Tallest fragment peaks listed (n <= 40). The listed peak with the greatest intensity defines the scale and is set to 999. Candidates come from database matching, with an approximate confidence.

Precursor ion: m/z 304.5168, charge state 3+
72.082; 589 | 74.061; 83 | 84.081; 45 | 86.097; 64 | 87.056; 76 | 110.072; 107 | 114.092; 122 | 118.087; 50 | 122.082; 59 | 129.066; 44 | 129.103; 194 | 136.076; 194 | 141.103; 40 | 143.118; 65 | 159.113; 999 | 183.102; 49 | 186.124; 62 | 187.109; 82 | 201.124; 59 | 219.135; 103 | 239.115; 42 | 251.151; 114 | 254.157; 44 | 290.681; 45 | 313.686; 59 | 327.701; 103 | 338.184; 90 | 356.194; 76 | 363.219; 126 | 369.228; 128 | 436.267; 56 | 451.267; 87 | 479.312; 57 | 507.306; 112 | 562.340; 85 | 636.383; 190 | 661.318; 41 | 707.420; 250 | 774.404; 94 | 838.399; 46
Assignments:
118.087	y1
219.135	y2
356.194	y3
327.701	y6(2+)
363.219	y7(2+)
187.109	b2
201.124	y2-18
338.184	y3-18
451.267	y4-18
636.383	y6-18
707.420	y7-18
159.113	a2
129.066	int. AG
186.124	int. GK
239.115	int. HT
251.151	int. IH
436.267	int. GKIH
72.082	immonium V
74.061	immonium T
84.081	immonium K-17
86.097	immonium L/I
110.072	immonium H
Top candidate: SVAGKIHTV
Conf.: very strong
Mods: none | Elemental formula: C40H70N12O12 | Calculated monoisotopic mass: 910.5236 Da | Mass error: +5.4 ppm | Matched intensity: 69% | Backbone bonds with an ion: 5 of 8 | From protein: Stonin-1 (STON1, Q9Y6Q2) | Position in protein: 339-347 | Neutral mass: 910.529 Da | Order not shown by the fragments: S1-V2, G4-I6

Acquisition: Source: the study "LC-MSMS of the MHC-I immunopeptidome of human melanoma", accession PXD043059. The material is from Homo sapiens. Recorded for this sample: extract: MHC class I immunoprecipitated peptides. Undigested sample; no protease applied. The measurements were made on orbitrap.